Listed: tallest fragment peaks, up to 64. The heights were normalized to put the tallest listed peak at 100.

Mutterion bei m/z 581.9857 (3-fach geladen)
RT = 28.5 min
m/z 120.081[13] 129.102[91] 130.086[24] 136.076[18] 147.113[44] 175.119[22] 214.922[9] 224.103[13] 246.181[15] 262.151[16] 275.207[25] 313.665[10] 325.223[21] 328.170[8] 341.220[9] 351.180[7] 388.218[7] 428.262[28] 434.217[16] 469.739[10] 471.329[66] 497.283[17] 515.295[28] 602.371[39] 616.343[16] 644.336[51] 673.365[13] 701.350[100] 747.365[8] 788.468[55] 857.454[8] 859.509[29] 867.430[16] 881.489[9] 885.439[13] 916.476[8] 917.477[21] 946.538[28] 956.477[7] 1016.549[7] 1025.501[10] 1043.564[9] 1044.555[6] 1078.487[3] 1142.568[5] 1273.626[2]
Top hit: RATVSEGPSASVMPVKK
Conf.: high, 99%
Alternative assignments: nothing close
Molecular formula: C74H130N22O24S
Theoretical neutral mass: 1742.9349 Da
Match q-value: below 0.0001
Species: Mus musculus
Neutral mass: 1742.935 Da
Order not fixed by the main ion series: R1-V4, S11-V12, P14-V15
Peak assignments: 147.113 [y1], 275.207 [y2], 471.329 [y4], 602.371 [y5], 788.468 [y7], 859.509 [y8], 946.538 [y9], 428.262 [b4], 515.295 [b5], 644.336 [b6], 701.350 [b7], 351.180 [b7 2+], 885.439 [b9], 956.477 [b10], 1142.568 [b12], 1273.626 [b13], 129.102 [y1-H2O], 130.086 [y1-NH3], 497.283 [b5-H2O], 313.665 [b6-H2O 2+], 867.430 [b9-H2O], 434.217 [b9-H2O 2+], 469.739 [b10-H2O 2+], 1025.501 [b11-H2O], 616.343 [a6], 673.365 [a7], 325.223 [internal PVK], 328.170 [internal VMP]

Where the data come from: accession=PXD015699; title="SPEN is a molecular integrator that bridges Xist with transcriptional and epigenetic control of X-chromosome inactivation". Organism of origin: Mus musculus. Nuclear extracts from 50 million cells, sonication and Benzonase digestion, overnight GFP-trap magnetic agarose immunoprecipitation, five washes. Sample details: material: nuclear extract; extract: GFP-trap immunoprecipitate. Digestion of the proteins employed trypsin. The fragmentation method was HCD, and the measurements were made on Q Exactive HF-X.